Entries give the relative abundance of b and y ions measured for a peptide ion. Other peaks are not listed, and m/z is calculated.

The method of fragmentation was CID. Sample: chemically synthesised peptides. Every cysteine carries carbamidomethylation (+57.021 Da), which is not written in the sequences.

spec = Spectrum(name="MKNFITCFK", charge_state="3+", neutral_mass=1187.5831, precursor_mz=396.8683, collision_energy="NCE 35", msms={261.131: (3, "b4++"), 278.133: (9, "y4++"), 294.181: (3, "y2"), 317.673: (41, "b5++"), 334.675: (3, "y5++"), 368.197: (11, "b6++"), 374.186: (5, "b3"), 454.212: (8, "y3"), 521.254: (11, "b4"), 529.279: (17, "y8++"), 555.260: (100, "y4"), 634.338: (3, "b5"), 668.344: (2, "y5")})

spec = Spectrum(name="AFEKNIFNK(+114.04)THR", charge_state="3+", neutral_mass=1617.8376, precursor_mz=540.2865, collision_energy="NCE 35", msms={175.119: (10, "y1"), 207.116: (2, "y3++"), 219.113: (14, "b2"), 238.629: (1, "b4++"), 295.650: (1, "b5++"), 312.178: (15, "y2"), 328.185: (7, "y4++"), 348.155: (5, "b3"), 352.192: (2, "b6++"), 385.207: (16, "y5++"), 413.226: (34, "y3"), 425.727: (2, "b7++"), 458.741: (16, "y6++"), 476.250: (4, "b4"), 482.748: (10, "b8++"), 515.283: (45, "y7++"), 572.305: (25, "y8++"), 590.293: (5, "b5"), 603.817: (7, "b9++"), 636.352: (37, "y9++"), 654.341: (3, "b10++"), 655.363: (19, "y4"), 700.873: (100, "y10++"), 703.377: (22, "b6"), 722.870: (20, "b11++"), 769.406: (26, "y5"), 774.408: (9, "y11++"), 850.446: (7, "b7"), 916.475: (7, "y6"), 964.489: (2, "b8"), 1029.559: (1, "y7")})

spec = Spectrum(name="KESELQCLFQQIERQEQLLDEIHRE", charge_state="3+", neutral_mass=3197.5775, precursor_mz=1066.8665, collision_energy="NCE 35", msms={438.200: (1, "b7++"), 441.220: (6, "y3"), 456.233: (2, "y7++"), 474.219: (2, "b4"), 554.305: (16, "y4"), 587.304: (5, "b5"), 641.325: (2, "y10++"), 683.347: (66, "y5"), 705.355: (1, "y11++"), 715.362: (5, "b6"), 752.877: (1, "b12++"), 783.405: (30, "y12++"), 798.374: (16, "y6"), 847.926: (14, "y13++"), 875.393: (3, "b7"), 895.449: (14, "b14++"), 904.469: (17, "y14++"), 911.458: (16, "y7"), 959.478: (16, "b15++"), 968.498: (15, "y15++"), 988.477: (8, "b8"), 1024.542: (100, "y8"), 1032.527: (22, "y16++"), 1088.029: (7, "b17++"), 1106.061: (37, "y17++"), 1135.545: (15, "b9"), 1144.571: (12, "b18++"), 1152.601: (13, "y9"), 1162.603: (34, "y18++"), 1201.113: (15, "b19++"), 1242.619: (63, "y19++"), 1258.626: (55, "b20++"), 1263.604: (6, "b10"), 1281.643: (7, "y10"), 1306.648: (42, "y20++"), 1323.147: (1, "b21++"), 1363.190: (48, "y21++"), 1379.689: (8, "b22++"), 1391.662: (3, "b11"), 1409.702: (5, "y11"), 1427.711: (16, "y22++"), 1448.219: (2, "b23++"), 1504.746: (2, "b12"), 1633.789: (3, "b13")})

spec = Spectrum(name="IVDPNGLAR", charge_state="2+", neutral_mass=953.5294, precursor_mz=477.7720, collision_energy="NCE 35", msms={213.160: (23, "b2"), 246.156: (2, "y2"), 314.182: (3, "y6++"), 328.187: (22, "b3"), 371.696: (19, "y7++"), 416.262: (1, "y4"), 421.230: (1, "y8++"), 627.357: (41, "y6"), 709.388: (2, "b7"), 742.384: (100, "y7"), 841.453: (4, "y8")})

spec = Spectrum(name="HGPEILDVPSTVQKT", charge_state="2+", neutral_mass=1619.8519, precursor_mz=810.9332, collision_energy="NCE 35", msms={376.219: (6, "y3"), 421.183: (6, "b4"), 475.287: (6, "y4"), 534.267: (16, "b5"), 576.335: (3, "y5"), 600.845: (3, "y11++"), 647.351: (41, "b6"), 663.367: (3, "y6"), 665.367: (22, "y12++"), 687.357: (6, "b13++"), 713.893: (9, "y13++"), 742.404: (22, "y14++"), 751.404: (9, "b14++"), 760.420: (78, "y7"), 762.378: (81, "b7"), 859.488: (53, "y8"), 861.446: (100, "b8"), 974.515: (22, "y9"), 1045.531: (6, "b10"), 1087.599: (19, "y10"), 1146.579: (9, "b11"), 1200.683: (6, "y11"), 1245.647: (31, "b12"), 1373.706: (34, "b13"), 1426.779: (19, "y13"), 1483.800: (6, "y14")})

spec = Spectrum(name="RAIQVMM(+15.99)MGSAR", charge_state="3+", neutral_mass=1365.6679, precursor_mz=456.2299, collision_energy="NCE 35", msms={175.119: (5, "y1"), 228.146: (1, "b2"), 235.148: (5, "b4++"), 246.156: (3, "y2"), 261.129: (11, "y5++"), 284.682: (16, "b5++"), 333.188: (11, "y3"), 334.646: (34, "y6++"), 341.230: (8, "b3"), 350.202: (42, "b6++"), 390.210: (85, "y4"), 400.167: (48, "y7++"), 423.720: (100, "b7++"), 469.288: (24, "b4"), 489.240: (49, "b8++"), 513.730: (4, "y9++"), 517.751: (24, "b9++"), 521.250: (73, "y5"), 561.267: (7, "b10++"), 568.357: (83, "b5"), 570.272: (10, "y10++"), 596.785: (3, "b11++"), 605.791: (1, "y11++"), 668.285: (80, "y6"), 699.397: (23, "b6"), 799.326: (13, "y7"), 846.432: (13, "b7"), 898.394: (2, "y8")})

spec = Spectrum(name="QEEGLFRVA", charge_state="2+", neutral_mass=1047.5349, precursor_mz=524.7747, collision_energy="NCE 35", msms={189.123: (7, "y2"), 258.108: (8, "b2"), 345.224: (45, "y3"), 387.151: (7, "b3"), 396.224: (8, "y7++"), 430.717: (5, "b7++"), 480.251: (26, "b8++"), 492.293: (100, "y4"), 557.257: (4, "b5"), 605.377: (7, "y5"), 662.398: (19, "y6"), 704.325: (3, "b6"), 791.441: (17, "y7"), 860.426: (3, "b7")})

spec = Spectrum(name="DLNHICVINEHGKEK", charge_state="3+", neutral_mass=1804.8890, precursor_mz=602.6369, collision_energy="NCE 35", msms={229.118: (11, "b2"), 276.155: (4, "y2"), 299.669: (11, "y5++"), 343.161: (4, "b3"), 364.190: (2, "y6++"), 377.171: (7, "b6++"), 404.250: (9, "y3"), 421.212: (13, "y7++"), 426.705: (7, "b7++"), 461.272: (27, "y4"), 477.754: (16, "y8++"), 480.220: (24, "b4"), 483.247: (4, "b8++"), 527.288: (20, "y9++"), 540.269: (4, "b9++"), 593.304: (67, "b5"), 598.331: (13, "y5"), 607.303: (9, "y10++"), 663.845: (71, "y11++"), 673.320: (22, "b11++"), 701.830: (4, "b12++"), 727.373: (13, "y6"), 732.375: (100, "y12++"), 753.335: (20, "b6"), 765.878: (40, "b13++"), 789.396: (93, "y13++"), 830.399: (56, "b14++"), 841.416: (56, "y7"), 852.403: (58, "b7"), 954.500: (13, "y8"), 965.487: (22, "b8"), 1079.530: (7, "b9"), 1208.573: (11, "b10"), 1213.599: (2, "y10")})

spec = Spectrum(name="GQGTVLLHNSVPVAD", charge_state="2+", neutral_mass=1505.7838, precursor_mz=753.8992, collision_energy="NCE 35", msms={401.203: (57, "y4"), 403.730: (2, "b8++"), 500.271: (3, "y5"), 553.801: (2, "b11++"), 587.304: (1, "y6"), 602.328: (4, "b12++"), 632.848: (1, "y12++"), 651.862: (8, "b13++"), 661.359: (2, "y13++"), 669.393: (4, "b7"), 687.380: (22, "b14++"), 701.346: (3, "y7"), 725.388: (3, "y14++"), 806.452: (2, "b8"), 838.405: (3, "y8"), 920.495: (2, "b9"), 951.489: (2, "y9"), 1007.527: (3, "b10"), 1064.573: (3, "y10"), 1106.595: (100, "b11")})

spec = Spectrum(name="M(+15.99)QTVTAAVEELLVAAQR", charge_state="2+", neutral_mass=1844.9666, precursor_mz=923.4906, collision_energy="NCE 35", msms={276.101: (5, "b2"), 303.178: (8, "y2"), 374.215: (33, "y3"), 377.149: (5, "b3"), 445.252: (100, "y4"), 476.217: (6, "b4"), 544.320: (63, "y5"), 577.265: (4, "b5"), 648.302: (6, "b6"), 657.404: (49, "y6"), 719.339: (10, "b7"), 770.488: (21, "y7"), 818.408: (15, "b8"), 899.531: (26, "y8"), 947.450: (5, "b9"), 1028.573: (75, "y9"), 1076.493: (8, "b10"), 1127.642: (57, "y10"), 1189.577: (20, "b11"), 1198.679: (65, "y11"), 1269.716: (33, "y12"), 1302.661: (26, "b12"), 1370.764: (67, "y13"), 1401.729: (43, "b13"), 1469.832: (15, "y14"), 1472.766: (20, "b14"), 1543.804: (7, "b15"), 1570.880: (14, "y15"), 1671.862: (3, "b16")})

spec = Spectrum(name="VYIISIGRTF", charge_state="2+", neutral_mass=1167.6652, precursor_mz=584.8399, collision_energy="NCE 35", msms={263.139: (43, "b2"), 376.223: (42, "b3"), 397.232: (6, "y7++"), 423.235: (31, "y3"), 451.777: (1, "b8++"), 453.774: (9, "y8++"), 480.257: (100, "y4"), 489.307: (34, "b4"), 502.300: (5, "b9++"), 535.306: (3, "y9++"), 576.339: (22, "b5"), 593.341: (30, "y5"), 680.373: (81, "y6"), 689.423: (32, "b6"), 746.445: (13, "b7"), 793.457: (62, "y7"), 902.546: (1, "b8"), 906.541: (59, "y8"), 1069.604: (1, "y9")})

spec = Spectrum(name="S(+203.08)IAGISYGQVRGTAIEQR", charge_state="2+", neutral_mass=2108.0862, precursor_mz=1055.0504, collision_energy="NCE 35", msms={303.178: (28, "y2"), 432.220: (9, "y3"), 515.294: (2, "y9++"), 545.304: (6, "y4"), 579.323: (2, "y10++"), 607.834: (4, "y11++"), 616.341: (11, "y5"), 645.345: (1, "b5"), 689.365: (11, "y12++"), 696.859: (1, "b12++"), 717.389: (8, "y6"), 732.377: (4, "b6"), 774.410: (61, "y7"), 789.423: (5, "y14++"), 817.934: (14, "y15++"), 853.453: (21, "y16++"), 895.441: (3, "b7"), 909.995: (3, "y17++"), 930.512: (10, "y8"), 952.462: (2, "b8"), 967.995: (2, "b17++"), 1029.580: (11, "y9"), 1080.521: (1, "b9"), 1179.589: (2, "b10"), 1214.660: (4, "y11"), 1335.690: (25, "b11"), 1377.723: (1, "y12"), 1392.712: (3, "b12"), 1464.755: (4, "y13"), 1493.759: (3, "b13"), 1564.797: (2, "b14"), 1577.839: (2, "y14"), 1634.861: (1, "y15"), 1677.881: (7, "b15"), 1705.898: (5, "y16"), 1806.923: (100, "b16"), 1934.982: (19, "b17")})

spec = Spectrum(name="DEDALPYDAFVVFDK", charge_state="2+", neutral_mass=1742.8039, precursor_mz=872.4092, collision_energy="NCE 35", msms={360.104: (6, "b3"), 409.208: (3, "y3"), 413.229: (1, "y7++"), 431.141: (9, "b4"), 470.742: (6, "y8++"), 508.277: (3, "y4"), 544.225: (25, "b5"), 600.800: (2, "y10++"), 607.345: (3, "y5"), 657.342: (2, "y11++"), 750.374: (2, "y13++"), 754.413: (3, "y6"), 804.341: (2, "b7"), 825.451: (2, "y7"), 940.477: (1, "y8"), 990.405: (3, "b9"), 1137.474: (4, "b10"), 1200.594: (100, "y10"), 1236.542: (4, "b11"), 1313.678: (8, "y11"), 1335.610: (4, "b12"), 1384.715: (2, "y12"), 1482.679: (1, "b13"), 1597.706: (1, "b14")})

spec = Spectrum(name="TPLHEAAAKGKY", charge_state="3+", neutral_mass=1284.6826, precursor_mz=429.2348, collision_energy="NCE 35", msms={182.081: (5, "y1"), 199.108: (6, "b2"), 248.150: (1, "y4++"), 283.668: (3, "y5++"), 289.650: (2, "b5++"), 310.176: (1, "y2"), 312.192: (4, "b3"), 319.187: (2, "y6++"), 325.169: (3, "b6++"), 354.706: (19, "y7++"), 360.687: (2, "b7++"), 367.198: (6, "y3"), 396.206: (100, "b8++"), 419.227: (6, "y8++"), 449.251: (2, "b4"), 487.756: (46, "y9++"), 488.764: (24, "b10++"), 495.293: (4, "y4"), 544.298: (46, "y10++"), 552.812: (11, "b11++"), 566.330: (5, "y5"), 578.293: (5, "b5"), 592.825: (19, "y11++"), 637.367: (4, "y6"), 649.330: (1, "b6"), 708.404: (3, "y7"), 720.367: (1, "b7"), 791.405: (2, "b8"), 837.446: (3, "y8")})